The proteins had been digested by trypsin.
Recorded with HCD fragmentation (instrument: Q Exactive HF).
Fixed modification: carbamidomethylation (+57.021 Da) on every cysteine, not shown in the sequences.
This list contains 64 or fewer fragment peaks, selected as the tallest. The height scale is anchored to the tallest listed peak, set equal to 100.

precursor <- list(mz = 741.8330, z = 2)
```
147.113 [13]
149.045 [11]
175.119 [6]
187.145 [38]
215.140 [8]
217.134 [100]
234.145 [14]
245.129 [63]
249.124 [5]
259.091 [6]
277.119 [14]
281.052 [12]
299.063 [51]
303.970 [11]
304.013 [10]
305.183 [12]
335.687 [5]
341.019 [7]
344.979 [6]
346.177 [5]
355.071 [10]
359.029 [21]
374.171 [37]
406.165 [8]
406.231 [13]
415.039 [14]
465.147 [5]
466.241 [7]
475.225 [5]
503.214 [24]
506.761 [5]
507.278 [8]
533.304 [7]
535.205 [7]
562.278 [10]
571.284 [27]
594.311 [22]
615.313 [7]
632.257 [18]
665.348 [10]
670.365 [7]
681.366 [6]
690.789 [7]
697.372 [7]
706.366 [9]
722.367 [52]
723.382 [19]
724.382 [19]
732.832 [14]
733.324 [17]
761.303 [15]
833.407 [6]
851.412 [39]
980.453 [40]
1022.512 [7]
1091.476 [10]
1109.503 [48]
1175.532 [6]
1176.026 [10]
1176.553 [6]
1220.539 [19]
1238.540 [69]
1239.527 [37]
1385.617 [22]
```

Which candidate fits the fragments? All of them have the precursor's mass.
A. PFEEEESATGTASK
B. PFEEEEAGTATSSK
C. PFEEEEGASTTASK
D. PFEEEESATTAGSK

C, PFEEEEGASTTASK. Matched b and y ions stand at 15 for A, 14 for B, 18 for C and 13 for D.

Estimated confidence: 99%
Assignments: 217.134 is a2, 1238.540 is y12, 245.129 is b2, 722.367 is y8, 1109.503 is y11, 980.453 is y10, 851.412 is y9, 374.171 is b3, 503.214 is b4, 1385.617 is y13, 594.311 is y6, 1220.539 is y12-H2O, 632.257 is b5, 733.324 is precursor-NH3^2, 761.303 is b6, 732.832 is precursor-H2O^2, 234.145 is y2, 277.119 is int. FE, 406.231 is y4, 147.113 is y1, 305.183 is y3, 665.348 is y7, 507.278 is y5, 535.205 is int. FEEE, 259.091 is int. EE, 833.407 is y9-H2O, 249.124 is int. FE-CO, 346.177 is a3